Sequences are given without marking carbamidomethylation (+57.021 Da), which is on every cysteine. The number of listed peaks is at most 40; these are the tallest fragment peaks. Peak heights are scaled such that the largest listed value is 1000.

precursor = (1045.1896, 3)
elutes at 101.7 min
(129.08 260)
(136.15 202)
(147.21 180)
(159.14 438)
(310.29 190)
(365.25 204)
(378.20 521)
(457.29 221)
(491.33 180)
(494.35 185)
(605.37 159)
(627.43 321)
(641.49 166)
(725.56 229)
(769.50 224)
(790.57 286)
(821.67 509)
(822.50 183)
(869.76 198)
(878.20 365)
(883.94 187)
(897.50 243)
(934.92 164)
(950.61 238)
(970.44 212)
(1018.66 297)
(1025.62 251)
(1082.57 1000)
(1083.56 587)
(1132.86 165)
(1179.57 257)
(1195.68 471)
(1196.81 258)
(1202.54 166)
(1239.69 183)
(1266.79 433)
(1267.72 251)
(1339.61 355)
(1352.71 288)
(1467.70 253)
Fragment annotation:
147.21 → y1+ +K
365.25 → y3+ +M(+15.99)A
494.35 → y4+ +E
641.49 → y5+ +F
769.50 → y6+ +Q
897.50 → y7+ +Q
1025.62 → y8+ +Q
1082.57 → y9+ +G
1195.68 → y10+ +L
1266.79 → y11+ +A
605.37 → b5+
821.67 → b14++
878.20 → b15++ +L
934.92 → b16++ +L
970.44 → b17++ +A
136.15 → Y immonium
1083.56 → y9+ M+1
1196.81 → y10+ M+1
1267.72 → y11+ M+1
Top hit: YEQALSIKPDFYEGLLALGQQQFEM(+15.99)AK
Chance of being right: 99%
Modifications: oxidation on M25 | Chemical formula: C143H217N33O44S | Calculated monoisotopic mass: 3132.5478 Da | Precursor error: -0.3 ppm | Explained intensity: 53% | Bond coverage: 13 of 26 | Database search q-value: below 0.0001 | Precursor neutral mass: 3132.547 Da

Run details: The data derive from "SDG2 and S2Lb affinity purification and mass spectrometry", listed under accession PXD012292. The biological source of the sample is Arabidopsis thaliana. Affinity purification-mass spectrometry was used to identify proteins interacting with the Arabidopsis histone H3K4 methyltransferase SDG2 and the COMPASS-like subunit S2Lb. Immunoprecipitates from myc-SDG2 and S2Lb-GFP expressing seedlings were compared with wild-type seedling controls across biological replicates. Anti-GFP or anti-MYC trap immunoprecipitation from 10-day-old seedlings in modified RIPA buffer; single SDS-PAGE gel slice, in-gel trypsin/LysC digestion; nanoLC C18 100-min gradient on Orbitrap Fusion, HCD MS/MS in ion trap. Recorded for this sample: material: seedlings; time: 10 days old. Proteolytic enzyme: trypsin. Instrument for these spectra: Orbitrap Fusion. Fragments were measured at unit resolution, so match them within 0.5 m/z.